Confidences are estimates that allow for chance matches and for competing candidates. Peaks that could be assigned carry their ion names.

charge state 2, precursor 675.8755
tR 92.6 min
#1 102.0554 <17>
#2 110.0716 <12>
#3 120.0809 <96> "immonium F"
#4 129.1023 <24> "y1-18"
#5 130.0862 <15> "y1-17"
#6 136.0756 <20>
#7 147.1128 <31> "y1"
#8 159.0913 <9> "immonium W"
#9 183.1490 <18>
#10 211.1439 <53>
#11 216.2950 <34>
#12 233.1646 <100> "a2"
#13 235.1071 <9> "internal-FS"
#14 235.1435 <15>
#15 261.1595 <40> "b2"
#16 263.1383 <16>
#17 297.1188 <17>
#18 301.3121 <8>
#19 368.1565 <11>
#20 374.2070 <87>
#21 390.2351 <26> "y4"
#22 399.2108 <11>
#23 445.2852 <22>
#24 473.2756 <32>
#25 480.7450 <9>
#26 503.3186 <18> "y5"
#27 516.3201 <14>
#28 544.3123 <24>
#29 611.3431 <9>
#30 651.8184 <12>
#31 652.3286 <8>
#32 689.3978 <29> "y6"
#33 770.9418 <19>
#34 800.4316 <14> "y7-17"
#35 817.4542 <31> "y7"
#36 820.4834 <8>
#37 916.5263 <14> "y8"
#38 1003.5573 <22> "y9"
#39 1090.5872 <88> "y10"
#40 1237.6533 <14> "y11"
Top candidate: IFSSVQWLSGVK
Chance of being right: 0.99
Other contenders: none
Theoretical neutral mass: 1349.7343 Da
Mass error: +1.6 ppm
Bonds covered: 9 of 11
Protein: (E3-independent) E2 ubiquitin-conjugating enzyme UBE2O (Ube2o, Q6ZPJ3)
Organism: Mus musculus

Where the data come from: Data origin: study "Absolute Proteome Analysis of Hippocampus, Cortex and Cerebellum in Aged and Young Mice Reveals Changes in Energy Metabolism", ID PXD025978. Sample from Mus musculus. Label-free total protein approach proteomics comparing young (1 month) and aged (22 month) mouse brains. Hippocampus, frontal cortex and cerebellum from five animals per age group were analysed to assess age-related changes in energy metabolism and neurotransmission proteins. Sample details: strain: C57BL/10J; extract: SDS lysate, MED FASP LysC and trypsin digest. The proteins underwent trypsin digestion. The instrument was Q Exactive HF, and the fragmentation method was HCD.